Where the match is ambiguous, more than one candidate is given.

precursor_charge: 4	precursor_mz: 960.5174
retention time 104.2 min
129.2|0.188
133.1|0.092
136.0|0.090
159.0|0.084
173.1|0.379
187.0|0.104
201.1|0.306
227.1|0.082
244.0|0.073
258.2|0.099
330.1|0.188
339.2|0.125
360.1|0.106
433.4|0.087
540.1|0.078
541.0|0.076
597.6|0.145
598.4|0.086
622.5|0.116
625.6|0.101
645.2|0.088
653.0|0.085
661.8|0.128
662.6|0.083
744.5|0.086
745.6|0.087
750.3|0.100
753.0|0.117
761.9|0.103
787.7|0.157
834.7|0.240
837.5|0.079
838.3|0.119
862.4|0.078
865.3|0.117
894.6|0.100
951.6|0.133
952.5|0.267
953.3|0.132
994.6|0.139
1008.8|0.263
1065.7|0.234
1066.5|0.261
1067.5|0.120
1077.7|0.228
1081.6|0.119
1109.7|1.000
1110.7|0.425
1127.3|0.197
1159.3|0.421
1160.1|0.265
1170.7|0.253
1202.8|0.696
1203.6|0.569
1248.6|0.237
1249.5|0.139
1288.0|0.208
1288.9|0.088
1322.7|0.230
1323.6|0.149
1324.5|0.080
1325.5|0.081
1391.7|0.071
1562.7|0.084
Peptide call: SIEPLKVALQDAGLSVSDIDDVILVGGQTRMPM[Oxidation]VQK (0.55) or SIEPLKVALQDAGLSVSDIDDVILVGGQTRM[Oxidation]PMVQK (0.35)
Annotated peaks under the best match:
129.2|0.188 [?]
133.1|0.092 [?]
136.0|0.090 [?]
159.0|0.084 [?]
173.1|0.379 [a2]
187.0|0.104 [?]
201.1|0.306 [b2]
227.1|0.082 [?]
244.0|0.073 [?]
258.2|0.099 [y2-NH3]
330.1|0.188 [b3]
339.2|0.125 [?]
360.1|0.106 [?]
433.4|0.087 [?]
540.1|0.078 [?]
541.0|0.076 [?]
597.6|0.145 [?]
598.4|0.086 [?]
622.5|0.116 [?]
625.6|0.101 [?]
645.2|0.088 [?]
653.0|0.085 [?]
661.8|0.128 [b13++]
662.6|0.083 [?]
744.5|0.086 [?]
745.6|0.087 [?]
750.3|0.100 [b7-NH3]
753.0|0.117 [?]
761.9|0.103 [b15++]
787.7|0.157 [y14++]
834.7|0.240 [?]
837.5|0.079 [?]
838.3|0.119 [b8]
862.4|0.078 [?]
865.3|0.117 [?]
894.6|0.100 [y16++]
951.6|0.133 [b9]
952.5|0.267 [?]
953.3|0.132 [?]
994.6|0.139 [?]
1008.8|0.263 [y18++]
1065.7|0.234 [?]
1066.5|0.261 [y19++]
1067.5|0.120 [?]
1077.7|0.228 [?]
1081.6|0.119 [?]
1109.7|1.000 [y20++]
1110.7|0.425 [?]
1127.3|0.197 [?]
1159.3|0.421 [y21++]
1160.1|0.265 [?]
1170.7|0.253 [y33+++]
1202.8|0.696 [y22++]
1203.6|0.569 [?]
1248.6|0.237 [y11]
1249.5|0.139 [y11 isotope]
1288.0|0.208 [y24++ or b25-NH3++]
1288.9|0.088 [?]
1322.7|0.230 [b13]
1323.6|0.149 [b13 isotope]
1324.5|0.080 [?]
1325.5|0.081 [?]
1391.7|0.071 [?]
1562.7|0.084 [?]

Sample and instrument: The protein sample was treated with trypsin for digestion. The peptide ions were fragmented by HCD; the mass spectrometer was Orbitrap Fusion. Fragment masses are of low resolution, good to about 0.5 m/z.